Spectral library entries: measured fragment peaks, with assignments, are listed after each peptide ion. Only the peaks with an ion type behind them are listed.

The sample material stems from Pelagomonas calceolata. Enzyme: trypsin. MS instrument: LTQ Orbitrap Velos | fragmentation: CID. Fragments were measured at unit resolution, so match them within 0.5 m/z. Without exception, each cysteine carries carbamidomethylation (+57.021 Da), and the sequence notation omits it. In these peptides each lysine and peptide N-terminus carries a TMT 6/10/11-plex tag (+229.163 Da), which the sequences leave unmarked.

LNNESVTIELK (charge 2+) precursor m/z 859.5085
343.2 = 290 = b1
376.2 = 886 = y1
377.4 = 162 = y1 M+1
457.2 = 220 = b2
489.4 = 999 = y2
490.3 = 246 = y2 M+1
543.4 = 170 = a3
571.3 = 317 = b3
600.4 = 170 = y3-H2O
618.4 = 813 = y3
619.3 = 227 = y3 M+1
672.4 = 378 = a4
700.3 = 794 = b4
701.4 = 238 = b4 M+1
731.5 = 391 = y4
769.4 = 177 = b5-H2O
787.5 = 616 = b5
788.5 = 215 = b5 M+1
814.5 = 160 = y5-H2O
832.5 = 999 = y5
833.5 = 363 = y5 M+1
868.5 = 185 = b6-H2O
886.5 = 560 = b6
887.5 = 269 = b6 M+1
931.6 = 311 = y6
987.5 = 555 = b7
988.5 = 275 = b7 M+1
1018.6 = 697 = y7
1019.6 = 360 = y7 M+1
1082.7 = 265 = b8-H2O
1100.6 = 305 = b8
1101.6 = 190 = b8 M+1
1147.6 = 222 = y8
1229.7 = 702 = b9
1230.7 = 420 = b9 M+1
1342.8 = 295 = b10
1343.7 = 257 = b10 M+1
1375.8 = 437 = y10
1376.8 = 239 = y10 M+1
P(correct): 0.99

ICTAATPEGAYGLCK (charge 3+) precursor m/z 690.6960
376.2 = 284 = y1
377.2 = 50 = y1 M+1
435.2 = 162 = y5^2
499.3 = 68 = y7^2
536.3 = 967 = y2
557.0 = 147 = b9-H2O^2
565.9 = 329 = b9^2
592.5 = 240 = b10-H2O^2
601.5 = 999 = b10^2
604.4 = 56 = b3
612.5 = 582 = y9^2
649.4 = 224 = y3
650.3 = 70 = y3 M+1
702.5 = 165 = b12-H2O^2
706.5 = 798 = y4
707.5 = 142 = y4 M+1
711.5 = 846 = b12^2
746.4 = 296 = b5
747.4 = 83 = b5 M+1
768.1 = 594 = b13^2
829.4 = 76 = b6-H2O
847.5 = 688 = b6
848.4 = 200 = b6 M+1
869.5 = 208 = y5
870.5 = 54 = y5 M+1
944.6 = 65 = b7
1073.6 = 54 = b8
1201.6 = 104 = b10
1202.7 = 50 = b10 M+1
P(correct): 0.99

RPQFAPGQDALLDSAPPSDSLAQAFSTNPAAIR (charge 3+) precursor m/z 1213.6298
527.5 = 61 = y5
614.2 = 394 = b9^2
649.6 = 125 = b10^2
706.0 = 90 = b11^2
762.7 = 80 = b12^2
820.3 = 821 = b13^2
829.5 = 206 = y8 or b5
863.8 = 210 = b14^2
899.2 = 235 = b15^2
913.2 = 72 = y18-H2O^2
922.3 = 999 = y18^2
948.6 = 50 = y19-H2O^2
976.6 = 146 = y9
977.6 = 109 = y9 M+1
1047.7 = 140 = y10
1048.7 = 83 = y10 M+1
1097.5 = 297 = b19^2
1140.8 = 47 = b20^2
1175.7 = 90 = y11
1176.7 = 78 = y11 M+1
1226.8 = 74 = b9
1227.9 = 53 = b9 M+1
1246.8 = 111 = y12
1247.7 = 68 = y12 M+1
1332.5 = 103 = b24^2
1406.2 = 145 = y28^2 or b25^2
1447.0 = 163 = y14
1447.9 = 138 = y14 M+1
1556.9 = 58 = b28^2
1639.0 = 66 = b13
1640.1 = 72 = b13 M+1
1746.1 = 54 = y17
1769.1 = 48 = a15
1780.1 = 51 = b15-NH3
1797.0 = 365 = b15
1798.0 = 336 = b15 M+1
1843.1 = 383 = y18
1844.1 = 358 = y18 M+1
P(correct): 0.99

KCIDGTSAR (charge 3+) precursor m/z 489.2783
175.1 = 290 = y1
360.2 = 332 = y7^2
374.2 = 379 = b2^2
516.8 = 141 = b5^2
567.7 = 392 = b6^2
602.3 = 626 = b7-NH3^2 or b7-H2O^2
606.3 = 196 = y6
610.9 = 918 = b7^2
646.5 = 999 = b8^2
879.4 = 87 = y8
P(correct): 0.99

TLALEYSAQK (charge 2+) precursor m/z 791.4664
331.2 = 330 = b1
376.3 = 370 = y1
416.3 = 154 = a2
444.3 = 467 = b2
445.4 = 173 = b2 M+1
487.4 = 180 = a3 or y2-NH3
504.4 = 270 = y2
515.4 = 999 = b3
516.5 = 228 = b3 M+1
575.5 = 420 = y3
576.5 = 92 = y3 M+1
628.5 = 591 = b4
629.5 = 212 = b4 M+1
662.5 = 625 = y4
663.4 = 216 = y4 M+1
757.6 = 974 = b5
758.7 = 600 = b5 M+1
825.6 = 794 = y5
826.5 = 312 = y5 M+1
920.6 = 379 = b6
921.7 = 129 = b6 M+1
936.6 = 141 = y6-H2O
954.6 = 712 = y6
955.6 = 246 = y6 M+1
1007.7 = 248 = b7
1008.6 = 107 = b7 M+1
1060.7 = 160 = b8-H2O
1067.7 = 519 = y7
1068.7 = 232 = y7 M+1
1138.8 = 509 = y8
1139.7 = 285 = y8 M+1
1206.8 = 191 = b9
1207.8 = 117 = b9 M+1
1251.8 = 282 = y9
1252.9 = 136 = y9 M+1
P(correct): 0.99

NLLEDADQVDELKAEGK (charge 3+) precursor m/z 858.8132
344.1 = 190 = b1
376.2 = 160 = y1
433.3 = 266 = y2
457.2 = 195 = b2
552.4 = 217 = y6^2 or b3-H2O
562.3 = 373 = y3
563.4 = 114 = y3 M+1
570.4 = 220 = b3
617.1 = 999 = y7^2
633.4 = 255 = y4
674.5 = 541 = y8^2
699.4 = 294 = b4
700.5 = 122 = b4 M+1
724.1 = 190 = y9^2
788.3 = 770 = y10^2
814.5 = 577 = b5
815.5 = 311 = b5 M+1
885.5 = 109 = b6
938.5 = 158 = y13^2
972.5 = 251 = a7 or y5-H2O
990.6 = 139 = y5
1000.5 = 411 = b7
1001.5 = 255 = b7 M+1
1003.3 = 331 = y14^2
1116.4 = 149 = y16^2
1128.6 = 128 = b8
1342.7 = 210 = b10
1343.7 = 104 = b10 M+1
P(correct): 0.99